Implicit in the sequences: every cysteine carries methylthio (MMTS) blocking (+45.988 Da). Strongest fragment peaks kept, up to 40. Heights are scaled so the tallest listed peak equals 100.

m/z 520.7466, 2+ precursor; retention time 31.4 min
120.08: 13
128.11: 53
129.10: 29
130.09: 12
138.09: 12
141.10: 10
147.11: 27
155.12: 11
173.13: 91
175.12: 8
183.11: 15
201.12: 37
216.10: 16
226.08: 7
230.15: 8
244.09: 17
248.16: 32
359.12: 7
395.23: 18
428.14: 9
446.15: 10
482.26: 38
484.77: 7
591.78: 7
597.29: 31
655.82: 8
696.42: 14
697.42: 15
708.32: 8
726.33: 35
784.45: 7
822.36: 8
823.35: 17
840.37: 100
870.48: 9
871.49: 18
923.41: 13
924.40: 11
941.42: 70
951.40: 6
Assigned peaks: 147.11 y1 +K, 248.16 y2 +T, 395.23 y3 +F, 482.26 y4 +S, 597.29 y5 +D, 726.33 y6 +E, 840.37 y7 +N, 941.42 y8 +T, 201.12 b2 +VT, 129.10 y1-H2O, 130.09 y1-NH3, 230.15 y2-H2O, 708.32 y6-H2O, 822.36 y7-H2O, 823.35 y7-NH3, 923.41 y8-H2O, 924.40 y8-NH3, 183.11 b2-H2O, 173.13 a2, 216.10 internal TN, 226.08 internal NE-H2O, 244.09 internal NE, 359.12 internal NED, 446.15 internal NEDS, 120.08 immonium F
Best hit: VTNEDSFTK
Match probability: 0.99
Chemical formula: C44H69N11O18
Matched intensity: 78%
Cleavages seen: 8 of 8
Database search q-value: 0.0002

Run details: The sample was sourced from Marchantia polymorpha. The proteins had been digested by trypsin. Run on Orbitrap Exploris 480, fragmented with HCD.